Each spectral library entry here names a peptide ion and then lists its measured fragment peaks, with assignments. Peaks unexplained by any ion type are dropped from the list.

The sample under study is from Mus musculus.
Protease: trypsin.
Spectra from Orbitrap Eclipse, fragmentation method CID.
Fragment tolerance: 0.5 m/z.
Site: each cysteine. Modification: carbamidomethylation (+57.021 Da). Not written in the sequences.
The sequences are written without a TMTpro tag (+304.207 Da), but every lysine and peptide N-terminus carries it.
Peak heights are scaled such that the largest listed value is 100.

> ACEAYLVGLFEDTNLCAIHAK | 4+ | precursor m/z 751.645
330.4 <6> y3^2
422.4 <11> y5^2
556.4 <34> b7^2
559.1 <9> y7^2
585.1 <77> b8^2
616.1 <17> y8^2
631.9 <9> y14^3
665.1 <9> y15^3 or b3
666.4 <14> y9^2
715.1 <31> b10^2
724.2 <47> y10^2
736.6 <16> b4
788.4 <35> y11^2
862.0 <70> y12^2
899.5 <22> b5
900.4 <8> b5 iso1
918.7 <23> y13^2
947.4 <100> y14^2
997.0 <13> y15^2
1001.3 <23> b15^2
1012.5 <11> b6
1013.6 <4> b6 iso1
1081.0 <4> b16^2
1111.5 <14> b7
1112.7 <7> b7 iso1
1168.7 <5> b8
1173.4 <9> b18^2
Assignment confidence: 99%